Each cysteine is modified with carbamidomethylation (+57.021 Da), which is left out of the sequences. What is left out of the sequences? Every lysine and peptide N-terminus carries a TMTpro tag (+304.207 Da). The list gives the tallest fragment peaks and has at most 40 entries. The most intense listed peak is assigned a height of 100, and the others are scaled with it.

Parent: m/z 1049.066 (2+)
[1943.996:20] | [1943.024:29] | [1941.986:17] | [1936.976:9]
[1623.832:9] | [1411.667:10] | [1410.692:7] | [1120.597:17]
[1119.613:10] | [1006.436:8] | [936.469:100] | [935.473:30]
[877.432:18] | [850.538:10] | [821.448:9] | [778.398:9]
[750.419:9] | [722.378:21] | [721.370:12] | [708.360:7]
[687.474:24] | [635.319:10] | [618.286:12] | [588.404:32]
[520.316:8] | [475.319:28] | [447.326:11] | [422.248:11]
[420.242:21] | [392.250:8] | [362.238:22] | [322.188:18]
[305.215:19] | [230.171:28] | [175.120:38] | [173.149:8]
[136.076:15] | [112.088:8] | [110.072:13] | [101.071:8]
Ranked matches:
- GLIVYQLENQPSEFR - 0.90
PTMs: only the fixed ones; Elemental formula: C89[13C]7H150N22[15N]2O28; Calculated monoisotopic mass: 2096.1227 Da; Bond coverage: 9 of 14; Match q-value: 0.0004; Observed mass: 2096.117 Da; Residues the ladder does not order: Q6-E8, N9-Q10, P11-E13
Fragment assignments:
[1943.996:20] = unassigned | [1943.024:29] = unassigned | [1941.986:17] = unassigned | [1936.976:9] = unassigned
[1623.832:9] = unassigned | [1411.667:10] = unassigned | [1410.692:7] = unassigned | [1120.597:17] = unassigned
[1119.613:10] = unassigned | [1006.436:8] = unassigned | [936.469:100] = unassigned | [935.473:30] = unassigned
[877.432:18] = y7 | [850.538:10] = b5 | [821.448:9] = unassigned | [778.398:9] = unassigned
[750.419:9] = unassigned | [722.378:21] = unassigned | [721.370:12] = unassigned | [708.360:7] = unassigned
[687.474:24] = b4 | [635.319:10] = y5 | [618.286:12] = y5-NH3 | [588.404:32] = b3
[520.316:8] = unassigned | [475.319:28] = b2 | [447.326:11] = a2 | [422.248:11] = unassigned
[420.242:21] = unassigned | [392.250:8] = unassigned | [362.238:22] = b1 | [322.188:18] = y2
[305.215:19] = cleaved tag | [230.171:28] = unassigned | [175.120:38] = y1 | [173.149:8] = unassigned
[136.076:15] = Imm-Y | [112.088:8] = Imm-R-NH3 | [110.072:13] = unassigned | [101.071:8] = Imm-Q

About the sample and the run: The sample material stems from Mus musculus. Digestion protease: trypsin. Spectrometer: Orbitrap Fusion Lumos.